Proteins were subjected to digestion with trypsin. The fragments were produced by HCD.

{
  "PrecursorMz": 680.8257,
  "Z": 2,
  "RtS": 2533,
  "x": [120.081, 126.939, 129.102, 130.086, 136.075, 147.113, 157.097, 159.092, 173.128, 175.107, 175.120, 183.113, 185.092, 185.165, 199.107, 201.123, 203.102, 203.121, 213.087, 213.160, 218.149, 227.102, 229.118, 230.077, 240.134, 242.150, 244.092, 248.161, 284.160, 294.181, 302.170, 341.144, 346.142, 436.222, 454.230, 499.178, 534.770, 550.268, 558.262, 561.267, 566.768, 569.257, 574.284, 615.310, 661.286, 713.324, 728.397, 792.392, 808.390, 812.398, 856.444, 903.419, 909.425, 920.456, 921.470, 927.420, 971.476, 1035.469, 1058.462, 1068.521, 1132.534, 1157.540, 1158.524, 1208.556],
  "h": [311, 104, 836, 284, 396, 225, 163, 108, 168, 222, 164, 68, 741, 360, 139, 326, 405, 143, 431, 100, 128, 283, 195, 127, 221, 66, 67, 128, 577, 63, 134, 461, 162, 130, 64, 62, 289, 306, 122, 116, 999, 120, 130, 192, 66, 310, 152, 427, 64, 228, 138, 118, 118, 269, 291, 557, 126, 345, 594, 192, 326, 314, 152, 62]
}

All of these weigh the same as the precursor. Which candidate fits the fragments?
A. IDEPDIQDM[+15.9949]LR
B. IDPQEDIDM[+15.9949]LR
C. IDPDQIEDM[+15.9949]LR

Option C. The number of matched b and y ions is 5 for A, 7 for B and 9 for C.

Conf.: very likely
Assigned peaks: 175.120 -> y1, 550.268 -> y4, 792.392 -> y6, 920.456 -> y7, 1035.469 -> y8, 1132.534 -> y9, 566.768 -> y9++, 229.118 -> b2, 569.257 -> b5, 615.310 -> y5-CH4SO, 661.286 -> y5-H2O, 728.397 -> y6-CH4SO, 903.419 -> y7-NH3, 971.476 -> y8-CH4SO, 534.770 -> y9-CH4SO++, 558.262 -> y9-NH3++, 201.123 -> a2, 341.144 -> int. PDQ, 454.230 -> int. PDQI
Likely interfering peptide: TTVMDVYNSMAK/2 at m/z 680.32, with 147.113 -> y1, 203.102 -> b2, 218.149 -> y2, 302.170 -> b3, 436.222 -> y4, 713.324 -> y6, 812.398 -> y7, 927.420 -> y8, 1058.462 -> y9, 1157.540 -> y10